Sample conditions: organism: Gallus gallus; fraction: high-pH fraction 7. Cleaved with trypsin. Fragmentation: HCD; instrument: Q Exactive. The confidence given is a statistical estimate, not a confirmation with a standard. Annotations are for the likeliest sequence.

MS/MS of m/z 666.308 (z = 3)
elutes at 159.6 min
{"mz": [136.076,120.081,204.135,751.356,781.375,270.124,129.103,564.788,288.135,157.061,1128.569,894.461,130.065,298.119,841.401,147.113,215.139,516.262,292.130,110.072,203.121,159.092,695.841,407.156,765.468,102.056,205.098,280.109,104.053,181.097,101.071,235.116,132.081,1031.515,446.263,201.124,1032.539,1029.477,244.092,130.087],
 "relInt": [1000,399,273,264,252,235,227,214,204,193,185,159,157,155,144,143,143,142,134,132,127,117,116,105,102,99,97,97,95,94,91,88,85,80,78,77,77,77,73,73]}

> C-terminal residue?
The residue is lysine (K).

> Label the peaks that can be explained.
* 147.113 = y1
* 204.135 = y2
* 446.263 = y4
* 781.375 = y7
* 894.461 = y8
* 1031.515 = y9
* 516.262 = y9^2
* 1128.569 = y10
* 564.788 = y10^2
* 695.841 = y12^2
* 841.401 = y14^2
* 129.103 = y1-H2O
* 130.087 = y1-NH3
* 751.356 = y13-NH3^2
* 298.119 = b2-H2O
* 102.056 = a1
* 288.135 = a2
* 244.092 = int. QD
* 292.130 = int. YQ
* 407.156 = int. YQD
* 101.071 = Imm-Q
* 110.072 = Imm-H
* 120.081 = Imm-F
* 136.076 = Imm-Y
* 159.092 = Imm-W

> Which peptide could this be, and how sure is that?
1. EWYQDFPHIGYDLEGK: 0.99

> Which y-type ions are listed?
y1, y2, y4, y7, y8, y9, y10, y12 and y14.

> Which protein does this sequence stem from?
Ribosome biogenesis protein BOP1 (BOP1, A0A8V0XXH1, Gallus gallus), residues 222 to 237.